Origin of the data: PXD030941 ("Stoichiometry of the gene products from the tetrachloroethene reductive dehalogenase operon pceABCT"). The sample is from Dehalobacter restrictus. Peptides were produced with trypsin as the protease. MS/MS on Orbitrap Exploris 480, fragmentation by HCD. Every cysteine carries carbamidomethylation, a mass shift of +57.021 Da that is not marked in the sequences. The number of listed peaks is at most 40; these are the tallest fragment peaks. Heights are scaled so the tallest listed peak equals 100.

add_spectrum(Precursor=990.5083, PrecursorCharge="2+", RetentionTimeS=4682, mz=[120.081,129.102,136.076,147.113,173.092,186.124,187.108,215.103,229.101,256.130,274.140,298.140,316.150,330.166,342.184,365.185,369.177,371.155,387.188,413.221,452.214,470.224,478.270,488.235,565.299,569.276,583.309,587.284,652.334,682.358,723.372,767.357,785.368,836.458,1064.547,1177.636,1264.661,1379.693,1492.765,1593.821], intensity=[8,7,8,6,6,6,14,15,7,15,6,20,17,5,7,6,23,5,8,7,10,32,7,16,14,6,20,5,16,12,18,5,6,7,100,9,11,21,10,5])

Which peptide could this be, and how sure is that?
DVTATIDSIPMIASSIMSK
ID confidence: secure, 99%

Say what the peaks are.
129.102 y1-H2O
147.113 y1
173.092 int. TA
187.108 a2
215.103 b2
229.101 int. PM
256.130 int. TAT-H2O
274.140 int. TAT
298.140 b3-H2O
316.150 b3
330.166 int. TID
342.184 int. IPM
365.185 y3
369.177 b4-H2O
387.188 b4
413.221 int. PMIA
470.224 b5-H2O
478.270 y4
488.235 b5
565.299 y5
583.309 b6-H2O
587.284 int. PMIASS
652.334 y6
723.372 y7
785.368 b8-H2O
836.458 y8
1064.547 y10
1177.636 y11
1264.661 y12
1379.693 y13
1492.765 y14
1593.821 y15

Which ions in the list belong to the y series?
y1, y3, y4, y5, y6, y7, y8, y10, y11, y12, y13, y14 and y15.

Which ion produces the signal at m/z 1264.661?
That's y12 at m/z 1264.661, in other words the last 12 residues (SIPMIASSIMSK), charge 1+.

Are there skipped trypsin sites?
Zero.